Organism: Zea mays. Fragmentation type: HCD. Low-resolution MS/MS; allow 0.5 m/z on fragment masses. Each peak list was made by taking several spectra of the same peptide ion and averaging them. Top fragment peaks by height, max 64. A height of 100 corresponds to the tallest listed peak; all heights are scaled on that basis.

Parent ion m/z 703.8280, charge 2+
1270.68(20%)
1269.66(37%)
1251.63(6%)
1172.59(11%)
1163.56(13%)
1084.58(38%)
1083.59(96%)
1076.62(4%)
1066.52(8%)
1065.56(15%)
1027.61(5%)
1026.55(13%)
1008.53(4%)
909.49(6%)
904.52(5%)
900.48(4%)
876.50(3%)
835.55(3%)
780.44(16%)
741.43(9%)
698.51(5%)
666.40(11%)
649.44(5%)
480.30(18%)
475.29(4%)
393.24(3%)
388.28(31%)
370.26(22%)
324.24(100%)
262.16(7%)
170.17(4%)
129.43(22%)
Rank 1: HWGVFNYDGSPK
Match confidence: 0.99
Alternative assignments: none
Mods: none; Formula: C66H87N17O18; Monoisotopic mass: 1405.6415 Da; Intensity explained: 87%; Bonds covered: 10 of 11; Order taken from the database: P11-K12
Peaks accounted for:
- b2, 324.24
- y4-H2O, 370.26
- y4, 388.28
- b4, 480.30
- y6-NH3, 649.44
- y6, 666.40
- b6, 741.43
- y7, 780.44
- a7, 876.50
- b7, 904.52
- y8-H2O, 909.49
- y9-H2O, 1008.53
- y9, 1026.55
- y9 isotope, 1027.61
- y10-H2O, 1065.56
- b9, 1076.62
- y10, 1083.59
- y10 isotope, 1084.58
- b10, 1163.56
- y11-H2O, 1251.63
- y11, 1269.66
- y11 isotope, 1270.68